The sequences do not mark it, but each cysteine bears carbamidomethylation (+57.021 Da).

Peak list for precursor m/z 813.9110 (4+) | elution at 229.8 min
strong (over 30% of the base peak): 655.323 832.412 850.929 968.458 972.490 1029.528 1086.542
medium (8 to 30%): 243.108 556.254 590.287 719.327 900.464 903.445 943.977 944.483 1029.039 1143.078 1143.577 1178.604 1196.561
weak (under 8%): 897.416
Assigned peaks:
y4+: 590.287
y5+ +E: 719.327
y6+ +L: 832.412
y7+ +A: 903.445
y14++: 850.929
y15++ +V: 900.464
y16++ +S: 943.977
y17++ +G: 972.490
y18++ +L: 1029.039
y19++ +D: 1086.542
y20++ +I: 1143.078
y21++ +A: 1178.604
b7+: 556.254
b8+ +V: 655.323
b11+ +GGQ: 897.416
b12+ +A: 968.458
b14+ +ID: 1196.561
internal GGQ: 243.108
y16++ iso1: 944.483
y20++ iso1: 1143.577
Peptide: AAGPAGMVGGQAIDLGSVGQKLDQQALEFMHR, probability 90%
Modified residues: none; Molecular formula: C139H226N42O44S2; Monoisotopic mass: 3251.6180 Da; Precursor error: -0.9 ppm; Explained intensity: 94%; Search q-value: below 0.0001; Neutral mass: 3251.615 Da; Residues whose order the peaks leave open: A1-M7, G9-Q11, G19-Q25, F29-R32

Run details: This sample is of Pseudomonas putida KT2440 origin. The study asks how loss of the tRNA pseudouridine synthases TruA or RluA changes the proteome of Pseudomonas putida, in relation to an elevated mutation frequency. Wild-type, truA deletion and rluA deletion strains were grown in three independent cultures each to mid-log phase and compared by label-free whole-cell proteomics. Experimental condition: strain: PaW85 (KT2440 isogenic); material: whole cells; genotype: truA deletion; medium: M9 glucose + casamino acids; time: mid-log phase. Proteolysis was carried out with trypsin. Tandem mass spectra were obtained on LTQ Orbitrap XL.